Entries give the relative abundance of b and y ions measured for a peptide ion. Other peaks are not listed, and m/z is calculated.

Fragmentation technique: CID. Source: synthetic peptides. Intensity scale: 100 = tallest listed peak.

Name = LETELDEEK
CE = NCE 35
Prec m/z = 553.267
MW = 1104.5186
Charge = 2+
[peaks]
243.134; 43 (b2)
260.616; 1 (y4^2+)
276.155; 6 (y2)
317.158; 1 (y5^2+)
344.182; 6 (b3)
381.679; 1 (y6^2+)
405.198; 5 (y3)
432.203; 4 (y7^2+)
473.224; 4 (b4)
496.725; 1 (y8^2+)
520.225; 14 (y4)
586.308; 4 (b5)
633.309; 17 (y5)
701.335; 4 (b6)
762.352; 15 (y6)
830.378; 3 (b7)
863.399; 100 (y7)
959.420; 3 (b8)
992.442; 5 (y8)
//

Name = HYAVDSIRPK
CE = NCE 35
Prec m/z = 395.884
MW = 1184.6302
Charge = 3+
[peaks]
122.586; 1 (y2^2+)
147.113; 2 (y1)
151.068; 1 (b2^2+)
186.587; 1 (b3^2+)
200.637; 1 (y3^2+)
244.166; 7 (y2)
301.130; 100 (b2)
337.151; 2 (b6^2+)
358.208; 10 (y6^2+)
372.167; 15 (b3)
393.693; 1 (b7^2+)
400.267; 21 (y3)
407.743; 2 (y7^2+)
443.261; 1 (y8^2+)
471.235; 30 (b4)
471.743; 30 (b8^2+)
513.351; 14 (y4)
520.270; 6 (b9^2+)
524.793; 17 (y9^2+)
586.262; 35 (b5)
600.383; 16 (y5)
673.294; 7 (b6)
715.410; 11 (y6)
786.378; 1 (b7)
814.478; 2 (y7)
885.515; 1 (y8)
942.479; 1 (b8)
//

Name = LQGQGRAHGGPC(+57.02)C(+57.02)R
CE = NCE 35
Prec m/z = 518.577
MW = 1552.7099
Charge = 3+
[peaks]
168.078; 1 (y2^2+)
175.119; 1 (y1)
242.150; 6 (b2)
248.094; 1 (y3^2+)
296.620; 2 (y4^2+)
299.171; 1 (b3)
320.680; 1 (b6^2+)
325.131; 1 (y5^2+)
335.150; 1 (y2)
353.642; 1 (y6^2+)
356.198; 1 (b7^2+)
422.171; 1 (y7^2+)
424.728; 5 (b8^2+)
427.230; 1 (b4)
453.239; 2 (b9^2+)
457.690; 1 (y8^2+)
481.749; 3 (b10^2+)
484.251; 2 (b5)
495.180; 1 (y3)
530.276; 1 (b11^2+)
535.740; 1 (y9^2+)
564.251; 7 (y10^2+)
592.233; 2 (y4)
610.291; 1 (b12^2+)
628.280; 5 (y11^2+)
640.353; 1 (b6)
649.254; 2 (y5)
656.791; 100 (y12^2+)
690.306; 1 (b13^2+)
706.276; 7 (y6)
711.390; 1 (b7)
720.820; 7 (y13^2+)
843.335; 1 (y7)
848.449; 1 (b8)
905.470; 1 (b9)
914.372; 1 (y8)
962.492; 1 (b10)
//

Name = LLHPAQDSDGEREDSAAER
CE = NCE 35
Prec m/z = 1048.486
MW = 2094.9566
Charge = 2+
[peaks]
304.162; 1 (y2)
364.234; 19 (b3)
375.199; 2 (y3)
446.236; 4 (y4)
461.287; 1 (b4)
489.238; 1 (b9^2+)
517.749; 3 (b10^2+)
532.324; 5 (b5)
533.268; 83 (y5)
560.255; 5 (y10^2+)
617.768; 3 (y11^2+)
648.295; 18 (y6)
660.321; 10 (b12^2+)
660.383; 10 (b6)
661.284; 11 (y12^2+)
718.798; 2 (y13^2+)
775.410; 50 (b7)
777.337; 13 (y7)
782.355; 3 (b14^2+)
782.827; 1 (y14^2+)
818.346; 2 (y15^2+)
861.390; 1 (b16^2+)
862.442; 1 (b8)
866.872; 46 (y16^2+)
933.438; 27 (y8)
935.402; 24 (y17^2+)
961.430; 7 (b18^2+)
977.469; 96 (b9)
991.944; 1 (y18^2+)
1034.490; 1 (b10)
1119.503; 100 (y10)
1163.533; 16 (b11)
1234.529; 2 (y11)
1319.634; 4 (b12)
1321.562; 44 (y12)
1436.588; 5 (y13)
1448.676; 15 (b13)
1563.703; 98 (b14)
1564.647; 44 (y14)
1635.684; 2 (y15)
1650.735; 2 (b15)
1721.773; 1 (b16)
1732.737; 3 (y16)
1792.810; 3 (b17)
1921.852; 14 (b18)
//

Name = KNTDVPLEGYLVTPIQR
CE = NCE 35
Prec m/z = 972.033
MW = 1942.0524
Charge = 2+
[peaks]
303.178; 1 (y2)
344.193; 1 (b3)
416.262; 1 (y3)
449.237; 1 (b8^2+)
459.220; 5 (b4)
495.293; 1 (y8^2+)
513.314; 14 (y4)
558.288; 14 (b5)
559.280; 3 (b10^2+)
588.325; 1 (y10^2+)
614.362; 16 (y5)
644.867; 1 (y11^2+)
655.341; 1 (b6)
665.356; 1 (b12^2+)
693.393; 2 (y12^2+)
713.430; 8 (y6)
742.927; 1 (y13^2+)
764.406; 1 (b14^2+)
768.425; 2 (b7)
800.441; 1 (y14^2+)
826.515; 10 (y7)
884.978; 1 (b16^2+)
897.468; 10 (b8)
954.489; 8 (b9)
989.578; 4 (y8)
1046.599; 25 (y9)
1117.552; 4 (b10)
1175.642; 7 (y10)
1230.636; 5 (b11)
1288.726; 3 (y11)
1329.705; 11 (b12)
1385.779; 100 (y12)
1430.753; 9 (b13)
1484.847; 14 (y13)
1527.805; 1 (b14)
1599.874; 3 (y14)
1640.889; 1 (b15)
1700.922; 3 (y15)
1768.948; 2 (b16)
1814.965; 1 (y16)
//

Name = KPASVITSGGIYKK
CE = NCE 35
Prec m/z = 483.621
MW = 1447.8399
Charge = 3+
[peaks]
147.113; 1 (y1)
192.616; 1 (b4^2+)
219.639; 1 (y3^2+)
226.155; 1 (b2)
242.150; 1 (b5^2+)
275.208; 1 (y2)
276.181; 1 (y4^2+)
297.192; 1 (b3)
298.692; 1 (b6^2+)
304.692; 2 (y5^2+)
333.203; 5 (y6^2+)
349.216; 2 (b7^2+)
376.719; 13 (y7^2+)
384.224; 1 (b4)
421.243; 1 (b9^2+)
427.243; 15 (y8^2+)
438.271; 6 (y3)
483.785; 1 (y9^2+)
506.295; 1 (b11^2+)
533.319; 1 (y10^2+)
551.355; 3 (y4)
576.835; 2 (y11^2+)
587.827; 1 (b12^2+)
596.377; 9 (b6)
608.377; 5 (y5)
612.353; 7 (y12^2+)
651.874; 4 (b13^2+)
660.880; 100 (y13^2+)
665.398; 11 (y6)
697.424; 4 (b7)
752.430; 11 (y7)
784.456; 1 (b8)
841.478; 1 (b9)
853.478; 9 (y8)
898.499; 1 (b10)
966.562; 1 (y9)
1011.583; 1 (b11)
1065.630; 1 (y10)
1152.662; 1 (y11)
1174.647; 1 (b12)
1223.699; 1 (y12)
//

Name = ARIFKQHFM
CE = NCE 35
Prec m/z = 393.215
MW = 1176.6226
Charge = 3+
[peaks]
114.576; 1 (b2^2+)
150.058; 7 (y1)
171.118; 1 (b3^2+)
228.146; 4 (b2)
281.626; 1 (y4^2+)
297.127; 16 (y2)
308.700; 1 (b5^2+)
341.230; 4 (b3)
345.673; 1 (y5^2+)
372.729; 1 (b6^2+)
419.207; 2 (y6^2+)
434.186; 2 (y3)
441.259; 100 (b7^2+)
475.749; 1 (y7^2+)
488.298; 12 (b4)
514.793; 40 (b8^2+)
553.800; 1 (y8^2+)
562.244; 4 (y4)
616.393; 3 (b5)
690.339; 1 (y5)
744.452; 1 (b6)
837.408; 1 (y6)
881.510; 1 (b7)
//

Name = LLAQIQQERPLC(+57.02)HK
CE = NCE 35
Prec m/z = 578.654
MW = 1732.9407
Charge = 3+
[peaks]
222.605; 1 (y3^2+)
227.175; 7 (b2)
279.147; 1 (y4^2+)
284.172; 1 (y2)
298.213; 2 (b3)
327.673; 1 (y5^2+)
405.724; 1 (y6^2+)
426.271; 2 (b4)
444.202; 1 (y3)
470.245; 2 (y7^2+)
534.274; 3 (y8^2+)
539.355; 2 (b5)
557.286; 1 (y4)
589.338; 3 (b10^2+)
598.304; 5 (y9^2+)
645.880; 2 (b11^2+)
654.846; 16 (y10^2+)
667.414; 1 (b6)
718.875; 14 (y11^2+)
725.895; 1 (b12^2+)
754.394; 100 (y12^2+)
794.425; 1 (b13^2+)
795.472; 1 (b7)
810.936; 7 (y13^2+)
924.515; 1 (b8)
939.483; 1 (y7)
1067.542; 1 (y8)
1080.616; 1 (b9)
1195.600; 1 (y9)
1290.753; 1 (b11)
1308.684; 1 (y10)
//

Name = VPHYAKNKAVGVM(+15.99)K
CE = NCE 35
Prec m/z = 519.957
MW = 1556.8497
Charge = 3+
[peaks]
147.113; 1 (y1)
197.112; 5 (y3^2+)
197.128; 5 (b2)
249.129; 1 (b4^2+)
275.157; 1 (y5^2+)
294.148; 2 (y2)
334.187; 6 (b3)
348.695; 1 (b6^2+)
374.723; 4 (y7^2+)
393.217; 2 (y3)
405.716; 2 (b7^2+)
431.744; 10 (y8^2+)
450.238; 17 (y4)
469.764; 12 (b8^2+)
497.251; 4 (b4)
505.283; 13 (b9^2+)
531.310; 15 (y10^2+)
549.307; 21 (y5)
554.817; 9 (b10^2+)
568.288; 3 (b5)
583.327; 1 (b11^2+)
612.842; 58 (y11^2+)
620.344; 32 (y6)
632.862; 4 (b12^2+)
681.372; 100 (y12^2+)
696.383; 4 (b6)
706.379; 9 (b13^2+)
729.898; 22 (y13^2+)
748.439; 2 (y7)
810.426; 1 (b7)
862.482; 2 (y8)
938.521; 1 (b8)
1009.558; 1 (b9)
1061.614; 1 (y10)
1108.626; 1 (b10)
//

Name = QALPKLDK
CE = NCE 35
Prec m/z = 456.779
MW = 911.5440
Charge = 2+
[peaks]
147.113; 20 (y1)
200.103; 20 (b2)
252.163; 1 (y4^2+)
262.140; 9 (y2)
300.689; 11 (y5^2+)
313.187; 41 (b3)
326.213; 1 (b6^2+)
357.231; 10 (y6^2+)
375.224; 13 (y3)
383.727; 20 (b7^2+)
392.750; 5 (y7^2+)
410.240; 1 (b4)
503.319; 7 (y4)
538.335; 1 (b5)
600.372; 100 (y5)
651.419; 5 (b6)
713.456; 55 (y6)
766.446; 40 (b7)
784.493; 12 (y7)
//

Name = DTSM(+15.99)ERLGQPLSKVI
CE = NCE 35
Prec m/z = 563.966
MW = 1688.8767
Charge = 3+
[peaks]
180.136; 1 (y3^2+)
217.082; 5 (b2)
223.652; 1 (y4^2+)
231.170; 3 (y2)
280.194; 1 (y5^2+)
304.114; 1 (b3)
328.721; 63 (y6^2+)
359.265; 3 (y3)
368.650; 1 (b6^2+)
392.750; 3 (y7^2+)
421.261; 3 (y8^2+)
425.192; 3 (b7^2+)
446.297; 9 (y4)
451.149; 3 (b4)
453.703; 6 (b8^2+)
477.803; 4 (y9^2+)
517.732; 100 (b9^2+)
555.853; 4 (y10^2+)
559.381; 1 (y5)
566.259; 1 (b10^2+)
580.192; 2 (b5)
620.375; 9 (y11^2+)
622.801; 7 (b11^2+)
656.434; 95 (y6)
666.317; 4 (b12^2+)
693.892; 9 (y12^2+)
730.364; 22 (b13^2+)
736.293; 4 (b6)
737.408; 68 (y13^2+)
779.898; 71 (b14^2+)
784.493; 3 (y7)
787.932; 1 (y14^2+)
841.514; 3 (y8)
849.377; 4 (b7)
906.399; 4 (b8)
954.598; 1 (y9)
1034.457; 21 (b9)
1244.594; 1 (b11)
1331.626; 1 (b12)
//

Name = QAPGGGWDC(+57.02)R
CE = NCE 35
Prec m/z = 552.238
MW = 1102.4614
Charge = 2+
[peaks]
175.119; 1 (y1)
200.103; 3 (b2)
297.156; 1 (b3)
335.150; 6 (y2)
347.142; 1 (y5^2+)
354.177; 1 (b4)
404.164; 1 (y7^2+)
411.199; 1 (b5)
450.177; 4 (y3)
452.690; 100 (y8^2+)
468.220; 1 (b6)
488.209; 1 (y9^2+)
636.256; 2 (y4)
654.299; 1 (b7)
693.277; 2 (y5)
750.299; 2 (y6)
769.326; 2 (b8)
807.320; 1 (y7)
904.373; 18 (y8)
929.357; 1 (b9)
975.410; 1 (y9)
//

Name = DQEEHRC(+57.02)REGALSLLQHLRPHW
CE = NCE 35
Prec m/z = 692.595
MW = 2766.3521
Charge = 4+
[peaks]
199.108; 1 (y4^3+)
205.097; 3 (y1)
220.108; 1 (y3^2+)
244.093; 1 (b2)
282.489; 1 (y6^3+)
298.159; 1 (y4^2+)
319.128; 1 (b7^3+)
320.122; 1 (b5^2+)
325.175; 1 (y7^3+)
342.156; 3 (y2)
354.701; 1 (y5^2+)
362.870; 2 (y8^3+)
371.161; 1 (b8^3+)
373.135; 2 (b3)
398.173; 2 (b6^2+)
400.565; 1 (y9^3+)
414.176; 1 (b9^3+)
423.230; 14 (y6^2+)
429.575; 2 (y10^3+)
433.183; 1 (b10^3+)
439.209; 8 (y3)
467.270; 1 (y11^3+)
478.188; 10 (b7^2+)
487.259; 4 (y7^2+)
490.949; 1 (y12^3+)
494.557; 1 (b12^3+)
502.178; 1 (b4)
523.567; 5 (b13^3+)
543.801; 4 (y8^2+)
556.239; 6 (b8^2+)
561.262; 3 (b14^3+)
595.310; 22 (y4)
600.343; 7 (y9^2+)
605.004; 3 (y15^3+)
620.760; 7 (b9^2+)
639.237; 6 (b5)
649.271; 11 (b10^2+)
658.348; 4 (y16^3+)
687.329; 1 (b17^3+)
700.401; 1 (y11^2+)
708.394; 26 (y5)
710.381; 5 (y17^3+)
725.024; 8 (b18^3+)
741.331; 4 (b12^2+)
756.068; 5 (y18^3+)
764.431; 5 (y13^2+)
777.057; 67 (b19^3+)
784.847; 15 (b13^2+)
795.338; 4 (b6)
809.408; 7 (b20^3+)
828.952; 8 (y14^2+)
841.389; 67 (b14^2+)
845.453; 40 (y6)
855.095; 100 (b21^3+)
884.782; 8 (y21^3+)
897.931; 46 (b15^2+)
907.003; 3 (y15^2+)
955.369; 15 (b7)
961.961; 67 (b16^2+)
973.511; 10 (y7)
1030.490; 4 (b17^2+)
1086.596; 2 (y8)
1087.032; 2 (b18^2+)
1111.470; 1 (b8)
1133.598; 1 (y18^2+)
1198.119; 1 (y19^2+)
1199.680; 1 (y9)
1213.609; 1 (b20^2+)
1262.641; 1 (y20^2+)
1282.138; 1 (b21^2+)
1286.712; 1 (y10)
1297.534; 1 (b10)
1368.571; 1 (b11)
1794.855; 1 (b15)
//

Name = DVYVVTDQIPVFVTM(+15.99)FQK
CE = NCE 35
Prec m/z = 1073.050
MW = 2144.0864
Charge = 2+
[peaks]
378.166; 1 (b3)
422.240; 3 (y3)
477.234; 4 (b4)
569.275; 3 (y4)
576.303; 6 (b5)
670.323; 19 (y5)
677.350; 4 (b6)
677.365; 4 (y11^2+)
769.391; 9 (y6)
785.403; 1 (y13^2+)
792.377; 3 (b7)
834.937; 1 (y14^2+)
884.471; 1 (y15^2+)
916.460; 26 (y7)
920.436; 14 (b8)
966.003; 4 (y16^2+)
1015.528; 16 (y8)
1015.537; 16 (y17^2+)
1033.520; 94 (b9)
1112.581; 100 (y9)
1130.573; 2 (b10)
1225.665; 13 (y10)
1229.641; 12 (b11)
1353.724; 5 (y11)
1376.710; 3 (b12)
1468.750; 5 (y12)
1475.778; 9 (b13)
1569.798; 8 (y13)
1576.826; 2 (b14)
1668.867; 3 (y14)
1723.861; 1 (b15)
1998.988; 1 (b17)
//